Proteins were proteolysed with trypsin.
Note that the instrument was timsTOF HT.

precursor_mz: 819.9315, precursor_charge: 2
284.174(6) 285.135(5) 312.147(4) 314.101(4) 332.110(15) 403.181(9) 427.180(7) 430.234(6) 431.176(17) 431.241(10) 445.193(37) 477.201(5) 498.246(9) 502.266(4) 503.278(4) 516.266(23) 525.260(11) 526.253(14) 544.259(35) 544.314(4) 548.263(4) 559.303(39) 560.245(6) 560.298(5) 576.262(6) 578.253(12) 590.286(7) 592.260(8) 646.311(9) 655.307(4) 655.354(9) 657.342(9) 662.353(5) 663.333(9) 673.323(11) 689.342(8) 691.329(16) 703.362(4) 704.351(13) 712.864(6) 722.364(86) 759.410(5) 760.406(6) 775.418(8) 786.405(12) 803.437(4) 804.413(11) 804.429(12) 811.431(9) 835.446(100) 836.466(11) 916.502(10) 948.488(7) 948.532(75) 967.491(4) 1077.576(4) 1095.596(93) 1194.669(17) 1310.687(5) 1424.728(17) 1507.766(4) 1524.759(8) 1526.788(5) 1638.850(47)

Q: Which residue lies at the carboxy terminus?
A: Lysine, symbol K.

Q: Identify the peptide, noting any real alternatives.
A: LTN(deam)DVFLLYGAFHK
Assignment confidence: 95%
Next best: none found

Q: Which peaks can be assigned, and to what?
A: y2 at 284.174 | internal FH at 285.135 | internal TN(deam)D-H2O at 314.101 | internal TN(deam)D at 332.110 | b4-H2O at 427.180 | internal TN(deam)DV at 431.176 | y3 at 431.241 | b4 at 445.193 | internal N(deam)DVF at 477.201 | a5 at 516.266 | b5-H2O at 526.253 | b5 at 544.259 | y5 at 559.303 | y11²⁺ at 655.354 | a6 at 663.333 | b6-H2O at 673.323 | b6 at 691.329 | y12-NH3²⁺ at 704.351 | y12²⁺ at 712.864 | y6 at 722.364 | b7-H2O at 786.405 | b7 at 804.413 | parent-NH3²⁺ at 811.431 | y7 at 835.446 | y8 at 948.532 | y9 at 1095.596 | y10 at 1194.669 | y12 at 1424.728 | y13-H2O at 1507.766 | parent at 1638.850